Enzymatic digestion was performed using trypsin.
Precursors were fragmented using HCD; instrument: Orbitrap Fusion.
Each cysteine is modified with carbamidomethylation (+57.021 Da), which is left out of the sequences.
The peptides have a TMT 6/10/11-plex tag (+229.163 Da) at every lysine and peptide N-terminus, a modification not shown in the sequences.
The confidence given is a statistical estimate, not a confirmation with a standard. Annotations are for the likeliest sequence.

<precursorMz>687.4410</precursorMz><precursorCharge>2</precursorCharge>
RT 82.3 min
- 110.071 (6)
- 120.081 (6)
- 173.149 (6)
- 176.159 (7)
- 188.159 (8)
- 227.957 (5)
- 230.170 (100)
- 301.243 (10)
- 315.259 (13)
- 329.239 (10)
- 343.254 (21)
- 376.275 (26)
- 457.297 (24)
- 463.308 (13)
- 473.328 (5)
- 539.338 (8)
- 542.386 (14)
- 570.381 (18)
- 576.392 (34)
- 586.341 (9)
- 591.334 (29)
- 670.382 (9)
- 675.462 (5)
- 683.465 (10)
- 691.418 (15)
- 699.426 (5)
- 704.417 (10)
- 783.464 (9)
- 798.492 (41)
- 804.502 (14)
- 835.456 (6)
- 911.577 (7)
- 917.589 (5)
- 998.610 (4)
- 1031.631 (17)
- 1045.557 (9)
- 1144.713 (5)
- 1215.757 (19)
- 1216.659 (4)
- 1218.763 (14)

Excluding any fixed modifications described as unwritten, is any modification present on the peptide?
The answer is no.

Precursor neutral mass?
1372.867 Da, found by subtracting 1.00728 from the m/z and multiplying the difference by 2.

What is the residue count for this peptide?
The peptide has 8 residues.

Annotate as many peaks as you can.
376.275 (y1 +K) | 463.308 (y2 +S) | 576.392 (y3 +L) | 691.418 (y4 +D) | 804.502 (y5 +L) | 917.589 (y6 +L) | 1031.631 (y7 +N) | 343.254 (b1 +L) | 457.297 (b2 +N) | 570.381 (b3 +L) | 683.465 (b4 +L) | 798.492 (b5 +D) | 911.577 (b6 +L) | 998.610 (b7 +S) | 315.259 (a1) | 542.386 (a3) | 230.170 (cleaved tag)

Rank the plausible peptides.
LNLLDLSK
Match confidence: probable
Other candidates: none close

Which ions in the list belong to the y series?
y1, y2, y3, y4, y5, y6 and y7.

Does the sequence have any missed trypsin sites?
No, none.